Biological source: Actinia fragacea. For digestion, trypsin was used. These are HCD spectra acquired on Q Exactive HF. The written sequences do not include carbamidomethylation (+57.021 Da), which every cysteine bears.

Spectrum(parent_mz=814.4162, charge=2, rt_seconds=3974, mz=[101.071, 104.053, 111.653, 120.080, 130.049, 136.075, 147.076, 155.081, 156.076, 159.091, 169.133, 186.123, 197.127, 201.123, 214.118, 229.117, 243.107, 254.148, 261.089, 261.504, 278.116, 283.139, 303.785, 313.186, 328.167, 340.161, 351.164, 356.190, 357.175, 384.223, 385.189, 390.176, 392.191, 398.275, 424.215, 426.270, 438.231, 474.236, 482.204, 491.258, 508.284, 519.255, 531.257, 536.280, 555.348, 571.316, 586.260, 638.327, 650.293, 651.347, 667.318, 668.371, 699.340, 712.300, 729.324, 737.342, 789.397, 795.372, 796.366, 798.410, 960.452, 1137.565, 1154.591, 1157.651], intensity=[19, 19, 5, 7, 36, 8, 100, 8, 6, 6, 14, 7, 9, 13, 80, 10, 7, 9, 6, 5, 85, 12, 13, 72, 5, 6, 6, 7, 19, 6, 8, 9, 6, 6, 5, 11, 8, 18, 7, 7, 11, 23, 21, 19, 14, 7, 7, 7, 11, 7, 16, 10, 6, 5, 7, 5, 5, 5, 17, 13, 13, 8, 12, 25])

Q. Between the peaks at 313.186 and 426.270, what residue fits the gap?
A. The match is leucine or isoleucine (L/I): gap 113.084, residue mass 113.084.

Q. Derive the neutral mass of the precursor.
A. 1626.818 Da, found by subtracting 1.00728 from the m/z and multiplying the difference by 2.

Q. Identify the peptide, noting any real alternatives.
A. VNVIGANFPANGPVMQ
Assignment confidence: firm
Alternative assignments: n/a

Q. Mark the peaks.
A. 147.08: y1, 278.12: y2, 214.12: b2, 313.19: b3, 130.05: y1-NH3, 531.26: y5, 104.05: imm(M), 536.28: PANGPV internal, 101.07: imm(Q), 474.24: y4, 796.37: y8-NH3, 169.13: PV-CO internal, 798.41: b8-NH3, 960.45: y9, 283.14: PAN internal, 1154.59: b12, 426.27: b4, 668.37: b7, 254.15: GPV internal, 390.18: GANF internal, 197.13: PV internal, 155.08: GP internal, 1137.57: b12-NH3, 385.19: GPVM internal, 356.19: IGAN internal, 120.08: imm(F), 186.12: a2, 651.35: b7-NH3, 243.11: GAN internal, 384.22: NVIG internal, 261.09: y2-NH3, 398.28: a4, 340.16: PANG internal, 328.17: PVM internal

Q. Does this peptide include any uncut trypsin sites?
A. No.

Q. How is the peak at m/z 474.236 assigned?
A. The signal at m/z 474.236 corresponds to y4, namely the last 4 residues (PVMQ), charge 1+.

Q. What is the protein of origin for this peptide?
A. GFP-like non-fluorescent chromoprotein FP595 (LOC116287602, A0A6P8H3W9, Actinia tenebrosa), residues 119 to 134 (shared; other genes: 1).

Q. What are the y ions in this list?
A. y1, y2, y4, y5 and y9.